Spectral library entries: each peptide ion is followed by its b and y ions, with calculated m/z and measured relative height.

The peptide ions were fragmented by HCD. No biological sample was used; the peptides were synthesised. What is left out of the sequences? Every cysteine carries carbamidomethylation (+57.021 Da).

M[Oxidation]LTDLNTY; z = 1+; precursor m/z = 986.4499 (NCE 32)
261.127 87 b2
283.129 8 y2
362.174 26 b3
397.172 5 y3
477.201 100 b4
590.285 24 b5
704.328 7 b6
805.376 7 b7

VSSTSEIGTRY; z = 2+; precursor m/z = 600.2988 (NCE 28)
182.081 10 y1
187.108 42 b2
274.140 3 b3
338.182 5 y2
375.187 4 b4
413.209 3 y7++
439.230 7 y3
462.219 2 b5
463.733 4 y8++
496.251 84 y4
507.249 3 y9++
509.762 4 b10++
550.765 4 y10++
609.336 65 y5
704.346 3 b7
738.378 42 y6
825.410 83 y7
926.458 55 y8
1013.490 100 y9
1018.516 3 b10
1100.522 73 y10

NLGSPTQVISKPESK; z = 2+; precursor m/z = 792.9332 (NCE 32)
147.113 5 y1
228.134 100 b2
234.145 30 y2
285.156 34 b3
363.187 3 y3
372.188 27 b4
460.240 85 y4
508.293 4 y9++
558.817 7 y10++
570.288 8 b6
588.335 21 y5
607.343 78 y11++
650.859 23 y12++
675.367 56 y6
676.364 9 b13++
679.370 34 y13++
698.347 3 b7
735.912 14 y14++
788.451 54 y7
797.415 7 b8
887.520 32 y8
910.499 5 b9
1015.578 16 y9
1116.626 14 y10
1125.626 3 b11
1213.679 98 y11
1300.711 13 y12
1351.722 3 b13
1357.732 46 y13

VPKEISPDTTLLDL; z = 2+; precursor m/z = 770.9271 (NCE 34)
132.102 30 y1
197.128 21 b2
247.129 100 y2
325.223 16 b3
360.213 19 y3
376.221 2 b7++
433.735 15 b8++
454.266 36 b4
473.297 4 y4
534.782 44 b10++
567.350 52 b5
591.324 18 b11++
647.866 3 b12++
654.382 66 b6
705.380 4 b13++
721.393 3 y13++
751.435 4 b7
866.462 23 b8
887.472 5 y8
967.509 27 b9
974.504 2 y9
1068.557 99 b10
1181.641 73 b11
1294.725 11 b12
1409.752 7 b13

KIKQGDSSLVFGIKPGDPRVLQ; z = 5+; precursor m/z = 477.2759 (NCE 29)
147.076 42 y1
242.186 24 b2
260.160 6 y2
306.695 45 y5++
335.698 5 b6++
370.281 4 b3
379.214 4 b7++
422.730 21 b8++
441.246 8 y8++
442.922 12 y12+++
479.272 74 b9++
498.340 4 b4
505.293 21 y9++
528.806 31 b10++
555.361 3 b5
561.835 5 y10++
590.346 42 y11++
590.996 13 b17+++
602.340 5 b11++
612.383 100 y5
630.851 4 b12++
663.880 83 y12++
670.388 6 b6
687.393 4 b13++
713.414 4 y13++
751.440 1 b14++
757.420 5 b7
784.431 3 y7
844.452 13 b8
881.484 42 y8
957.536 15 b9
1009.579 1 y9
1056.605 5 b10
1260.695 1 b12

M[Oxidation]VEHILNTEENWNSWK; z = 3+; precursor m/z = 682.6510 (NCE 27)
147.113 15 y1
247.111 7 b2
313.652 4 b5++
333.192 15 y2
360.677 2 y5++
370.194 5 b6++
376.154 4 b3
417.698 3 y6++
420.224 23 y3
427.215 25 b7++
477.739 30 b8++
482.220 3 y7++
513.213 20 b4
534.267 50 y4
542.261 7 b9++
597.265 4 y9++
606.782 3 b10++
626.297 38 b5
654.286 2 y10++
663.803 3 b11++
710.828 2 y11++
720.346 40 y5
739.381 57 b6
756.843 3 b12++
834.389 63 y6
853.424 46 b7
857.380 3 b14++
900.421 3 y14++
954.471 19 b8
963.432 100 y7
1083.514 16 b9
1092.474 27 y8
1193.522 13 y9
1212.557 8 b10
1307.565 8 y10
1326.599 8 b11

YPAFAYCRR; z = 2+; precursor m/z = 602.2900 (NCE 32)
175.119 31 y1
261.123 22 b2
331.220 2 y2
332.160 15 b3
363.179 2 y5++
436.713 7 y6++
472.232 8 y7++
479.229 5 b4
491.251 3 y3
520.758 100 y8++
550.266 4 b5
654.314 4 y4
725.351 7 y5
872.420 5 y6
943.457 8 y7
1029.461 9 b8
1040.509 2 y8